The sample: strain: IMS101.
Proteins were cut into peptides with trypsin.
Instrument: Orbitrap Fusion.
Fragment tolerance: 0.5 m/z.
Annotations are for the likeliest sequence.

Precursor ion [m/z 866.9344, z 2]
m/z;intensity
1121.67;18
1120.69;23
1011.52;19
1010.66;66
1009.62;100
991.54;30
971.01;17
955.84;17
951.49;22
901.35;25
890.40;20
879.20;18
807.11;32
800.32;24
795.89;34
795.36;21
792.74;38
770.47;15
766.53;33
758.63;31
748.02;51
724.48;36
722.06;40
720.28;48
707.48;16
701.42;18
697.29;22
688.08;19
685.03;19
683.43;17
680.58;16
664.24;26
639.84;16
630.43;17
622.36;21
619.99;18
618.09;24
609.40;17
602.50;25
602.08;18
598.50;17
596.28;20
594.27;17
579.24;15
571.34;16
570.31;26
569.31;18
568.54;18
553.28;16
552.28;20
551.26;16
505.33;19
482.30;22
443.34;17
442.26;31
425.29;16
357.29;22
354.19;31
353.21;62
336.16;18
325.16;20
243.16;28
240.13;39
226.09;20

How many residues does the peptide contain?
15 residues.

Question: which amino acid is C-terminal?
The residue is lysine (K).

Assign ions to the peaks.
| m/z | ion |
|---|---|
| 442.26 | y4 |
| 570.31 | y5 +Q |
| 683.43 | y6 +I |
| 1009.62 | y9 +PTQ |
| 505.33 | y9 2+ |
| 569.31 | y10 2+ +Q |
| 240.13 | b2 +(-17.03)-QQ |
| 353.21 | b3 +L |
| 482.30 | b4 +E |
| 596.28 | b5 +N |
| 724.48 | b6 +Q |
| 552.28 | y5-H2O |
| 336.16 | b3-NH3 |
| 579.24 | b5-NH3 |
| 325.16 | a3 |
| 1010.66 | y9 M+1 |

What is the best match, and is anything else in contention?
1. (-17.03)-QQLENQPTQIQASHK, high

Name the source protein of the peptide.
Transcriptional regulator (Tery_5025, Q10UY7), residues 54 to 68.